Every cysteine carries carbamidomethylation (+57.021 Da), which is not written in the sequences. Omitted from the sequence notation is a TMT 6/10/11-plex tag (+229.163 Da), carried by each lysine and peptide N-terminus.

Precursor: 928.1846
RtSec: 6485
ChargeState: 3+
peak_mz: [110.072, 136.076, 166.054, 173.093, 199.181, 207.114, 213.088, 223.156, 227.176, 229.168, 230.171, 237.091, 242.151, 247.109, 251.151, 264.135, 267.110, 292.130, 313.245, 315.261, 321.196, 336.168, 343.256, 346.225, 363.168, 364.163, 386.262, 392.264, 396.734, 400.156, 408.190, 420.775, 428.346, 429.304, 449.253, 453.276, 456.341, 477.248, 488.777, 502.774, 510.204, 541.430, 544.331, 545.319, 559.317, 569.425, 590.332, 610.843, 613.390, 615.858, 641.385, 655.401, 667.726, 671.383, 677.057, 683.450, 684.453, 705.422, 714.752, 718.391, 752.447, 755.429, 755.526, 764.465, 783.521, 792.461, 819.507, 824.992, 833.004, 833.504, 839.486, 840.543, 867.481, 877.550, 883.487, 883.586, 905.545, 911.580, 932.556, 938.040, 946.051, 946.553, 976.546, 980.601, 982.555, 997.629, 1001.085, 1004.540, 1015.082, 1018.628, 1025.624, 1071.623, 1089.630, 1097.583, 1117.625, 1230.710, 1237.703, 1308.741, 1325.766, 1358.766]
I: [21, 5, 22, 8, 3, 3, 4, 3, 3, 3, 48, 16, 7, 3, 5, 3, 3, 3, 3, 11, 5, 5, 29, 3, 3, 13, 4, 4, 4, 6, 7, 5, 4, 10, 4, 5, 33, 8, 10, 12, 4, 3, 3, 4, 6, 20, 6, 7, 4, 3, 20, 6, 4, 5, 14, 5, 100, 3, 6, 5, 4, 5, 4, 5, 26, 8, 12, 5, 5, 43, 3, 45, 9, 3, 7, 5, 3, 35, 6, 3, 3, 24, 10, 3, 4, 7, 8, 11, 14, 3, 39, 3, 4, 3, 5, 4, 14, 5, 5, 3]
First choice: LLLDVGANPDAKPEHLLQYAM[Oxidation] (0.99)
Molecular formula: C120[13C]8H206N28[15N]2O36S; Monoisotopic mass: 2781.5141 Da; Precursor error: +6.4 ppm; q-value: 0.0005; Taxon: Desulfitobacterium hafniense; Measured neutral mass: 2781.532 Da; Peptide ends: one end was not made by the enzyme
Interpreted peaks: imm H 110.072, imm Y 136.076, y1+ 166.054, y2-CH4SO+ 173.093, LL-CO internal 199.181, PD internal 213.088, HL-CO internal 223.156, LL internal 227.176, intact tag 230.171, y2+ 237.091, LQ internal 242.151, HL internal 251.151, QY-CO internal 264.135, EH internal 267.110, QY internal 292.130, a1+ 315.261, b1+ 343.256, QYA internal 363.168, PEH internal 364.163, y3+ 400.156, a2+ 428.346, AK internal 429.304, b2+ 456.341, PEHL internal 477.248, y4-H2O+ 510.204, a3+ 541.430, DAK internal 544.331, b3+ 569.425, PEHLL internal 590.332, PDAK internal 641.385, AKPE internal 655.401, b4+ 684.453, PEHLLQ internal 718.391, a5+ 755.526, b5+ 783.521, b12-NH3++ 824.992, b12++ 833.504, b6+ 840.543, PDAKPE internal 867.481, a7+ 883.586, b7+ 911.580, b14-NH3++ 938.040, b14++ 946.553, a8+ 997.629, b15++ 1015.082, b8+ 1025.624, b16++ 1071.623, b10+ 1237.703, b11+ 1308.741

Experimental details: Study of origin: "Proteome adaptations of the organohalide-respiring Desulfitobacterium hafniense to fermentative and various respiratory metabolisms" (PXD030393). Source organism: Desulfitobacterium hafniense DCB-2. Experimental condition: strain: DCB-2; material: cells; extract: OFF-Gel peptide fraction; fraction: 02. Protease: trypsin. Spectra from Orbitrap Fusion Lumos, fragmentation method HCD.